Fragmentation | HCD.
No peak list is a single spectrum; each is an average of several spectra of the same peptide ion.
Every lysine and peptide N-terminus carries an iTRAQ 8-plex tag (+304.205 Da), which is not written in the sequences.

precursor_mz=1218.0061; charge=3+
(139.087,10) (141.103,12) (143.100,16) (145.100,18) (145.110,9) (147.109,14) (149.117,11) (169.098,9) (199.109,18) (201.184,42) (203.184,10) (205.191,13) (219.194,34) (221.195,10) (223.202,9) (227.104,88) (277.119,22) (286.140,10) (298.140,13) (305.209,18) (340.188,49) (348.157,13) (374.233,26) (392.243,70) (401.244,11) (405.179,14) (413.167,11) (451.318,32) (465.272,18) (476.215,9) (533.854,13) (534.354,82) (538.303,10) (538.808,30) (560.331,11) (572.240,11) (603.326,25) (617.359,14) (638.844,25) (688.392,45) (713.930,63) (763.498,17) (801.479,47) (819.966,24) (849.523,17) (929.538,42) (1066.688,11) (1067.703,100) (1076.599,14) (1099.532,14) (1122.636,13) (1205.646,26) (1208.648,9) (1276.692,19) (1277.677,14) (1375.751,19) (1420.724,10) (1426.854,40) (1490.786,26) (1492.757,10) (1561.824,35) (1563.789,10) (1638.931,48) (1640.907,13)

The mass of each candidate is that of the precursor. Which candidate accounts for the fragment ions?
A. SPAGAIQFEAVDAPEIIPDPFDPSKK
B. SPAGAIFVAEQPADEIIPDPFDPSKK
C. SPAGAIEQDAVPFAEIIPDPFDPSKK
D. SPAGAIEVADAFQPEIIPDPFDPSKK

A

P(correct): 99%
Marked peaks: 1067.703 is y4; 227.104 is int. PE; 534.354 is y4(2+); 392.243 is b1; 713.930 is y7(2+); 340.188 is int. PEI; 1638.931 is y9; 801.479 is b6; 688.392 is b5; 929.538 is b7; 1426.854 is y7; 1561.824 is b13; 451.318 is y1; 1490.786 is b12; 1205.646 is b9; 819.966 is y9(2+); 277.119 is int. FE; 1276.692 is b10; 1375.751 is b11; 305.209 is intact tag; 199.109 is int. PE-28; 617.359 is b4; 1277.677 is b10+i; 1076.599 is b8; 405.179 is int. QFE; 348.157 is int. FEA; 298.140 is int. APE; 141.103 is int. PA-28; 560.331 is b3; 572.240 is int. PDPFD; 413.167 is int. DAPE; 538.303 is int. PAGAIQ; 286.140 is int. AVD; 476.215 is int. QFEA; 169.098 is int. PA